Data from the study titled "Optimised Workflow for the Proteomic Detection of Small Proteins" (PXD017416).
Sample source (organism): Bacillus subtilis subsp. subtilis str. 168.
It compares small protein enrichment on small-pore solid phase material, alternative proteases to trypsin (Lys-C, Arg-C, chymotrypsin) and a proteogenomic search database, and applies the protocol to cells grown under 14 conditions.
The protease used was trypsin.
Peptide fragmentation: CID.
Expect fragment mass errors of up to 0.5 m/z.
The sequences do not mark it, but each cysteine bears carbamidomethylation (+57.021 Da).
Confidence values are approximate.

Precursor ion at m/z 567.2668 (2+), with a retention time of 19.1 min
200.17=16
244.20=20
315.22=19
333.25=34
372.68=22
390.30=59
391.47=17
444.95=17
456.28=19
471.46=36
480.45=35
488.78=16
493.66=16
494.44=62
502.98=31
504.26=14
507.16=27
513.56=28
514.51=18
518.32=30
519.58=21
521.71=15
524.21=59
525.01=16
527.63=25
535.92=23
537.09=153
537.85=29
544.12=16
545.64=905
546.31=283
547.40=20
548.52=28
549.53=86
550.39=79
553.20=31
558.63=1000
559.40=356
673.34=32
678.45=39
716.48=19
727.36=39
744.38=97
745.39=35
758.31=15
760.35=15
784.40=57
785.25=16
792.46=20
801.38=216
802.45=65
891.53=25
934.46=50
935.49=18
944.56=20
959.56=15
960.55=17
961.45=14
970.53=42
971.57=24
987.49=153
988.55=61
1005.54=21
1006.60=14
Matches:
#1 [+43.0058]-RAANCGAGWK, probable
Modified residues: carbamylation on the N-terminus | Elemental formula: C46H72N18O14S | Calculated mass: 1132.5196 Da | Precursor mass error: -0.5 ppm | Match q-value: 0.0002 | From protein: Antilisterial bacteriocin subtilosin biosynthesis protein AlbA (albA, P71011) | Organism: Bacillus subtilis
Identified fragments: p-H2O++ = 558.63 | b_8 = 801.38 | b_9 = 987.49 | b_7 = 744.38 | b_8 M+1 = 802.45 | b_9 M+1 = 988.55 | y_3 = 390.30 | b_8-NH3 = 784.40 | y_9 = 934.46 | b_9-NH3 = 970.53 | y_6 = 678.45 | b_7-NH3 = 727.36 | b_7 M+1 = 745.39 | y_2 = 333.25 | b_6 = 673.34 | y_5 = 518.32 | b_9-NH3 M+1 = 971.57 | y_9 M+1 = 935.49 | y_3 M+1 = 391.47 | b_8-NH3 M+1 = 785.25